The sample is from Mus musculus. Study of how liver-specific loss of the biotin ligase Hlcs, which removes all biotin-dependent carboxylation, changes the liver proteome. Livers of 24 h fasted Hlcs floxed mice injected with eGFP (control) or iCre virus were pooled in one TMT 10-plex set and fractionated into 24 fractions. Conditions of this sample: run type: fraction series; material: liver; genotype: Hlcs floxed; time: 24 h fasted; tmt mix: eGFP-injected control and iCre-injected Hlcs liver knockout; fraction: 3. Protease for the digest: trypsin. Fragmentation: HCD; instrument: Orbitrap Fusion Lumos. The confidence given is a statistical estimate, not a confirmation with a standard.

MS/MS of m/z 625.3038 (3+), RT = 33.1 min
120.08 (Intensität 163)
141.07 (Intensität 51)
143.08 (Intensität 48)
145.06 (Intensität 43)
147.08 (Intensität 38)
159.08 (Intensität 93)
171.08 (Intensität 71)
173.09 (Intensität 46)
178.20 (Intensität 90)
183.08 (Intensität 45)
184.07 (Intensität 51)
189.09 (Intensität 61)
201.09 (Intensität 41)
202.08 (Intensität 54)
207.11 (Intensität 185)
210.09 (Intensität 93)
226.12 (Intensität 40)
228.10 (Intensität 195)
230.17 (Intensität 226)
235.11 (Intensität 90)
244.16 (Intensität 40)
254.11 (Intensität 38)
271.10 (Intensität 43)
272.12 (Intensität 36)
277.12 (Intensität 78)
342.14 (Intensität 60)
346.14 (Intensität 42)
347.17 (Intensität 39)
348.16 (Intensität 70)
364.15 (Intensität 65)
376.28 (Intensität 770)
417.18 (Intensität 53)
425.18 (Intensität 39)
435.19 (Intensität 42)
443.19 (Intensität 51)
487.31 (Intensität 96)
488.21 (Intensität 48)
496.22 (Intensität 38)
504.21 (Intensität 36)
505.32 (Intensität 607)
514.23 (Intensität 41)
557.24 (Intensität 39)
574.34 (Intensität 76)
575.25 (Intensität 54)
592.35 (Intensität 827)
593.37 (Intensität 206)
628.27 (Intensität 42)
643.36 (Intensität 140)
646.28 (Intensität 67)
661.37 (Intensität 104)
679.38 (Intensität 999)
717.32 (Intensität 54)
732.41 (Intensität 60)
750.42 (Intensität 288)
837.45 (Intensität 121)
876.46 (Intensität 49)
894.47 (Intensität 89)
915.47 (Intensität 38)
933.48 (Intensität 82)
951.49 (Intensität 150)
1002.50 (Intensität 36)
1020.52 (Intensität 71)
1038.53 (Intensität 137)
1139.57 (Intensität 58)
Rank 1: GTSFEAAATSGGSASSEK(tmt) (0.99)
Mods: a TMT 6/10/11-plex tag on K18
Molecular formula: C74[13C]4H125N20[15N]O32
Precursor error: -0.4 ppm
Bonds covered: 11 of 17
Observed mass: 1872.890 Da
Stretches of unproven order: G1-T2, S3-A8
Annotation:
Imm-F 120.08
b2-H2O 141.07
int AA 143.08
int SG 145.06
b2 159.08
int TS-H2O 171.08
int AT 173.09
int EA-H2O 183.08
int SGG-H2O 184.07
int TS 189.09
int EA 201.09
int SGG 202.08
int SF-CO 207.11
b3-H2O 228.10
intact tag 230.17
int SF 235.11
y2-H2O++ 244.16
int EAA-H2O 254.11
int EAA 272.12
int FE 277.12
int SFE-H2O 346.14
int FEA 348.16
int SFE 364.15
y1 376.28
int SFEA 435.19
y2-H2O 487.31
b5-H2O 504.21
y2 505.32
y3-H2O 574.34
b6-H2O 575.25
y3 592.35
b7-H2O 646.28
y4-H2O 661.37
y4 679.38
b8-H2O 717.32
y5-H2O 732.41
y5 750.42
y6 837.45
y7-H2O 876.46
y7 894.47
y8-H2O 933.48
y8 951.49
y9-H2O 1020.52
y9 1038.53
y10 1139.57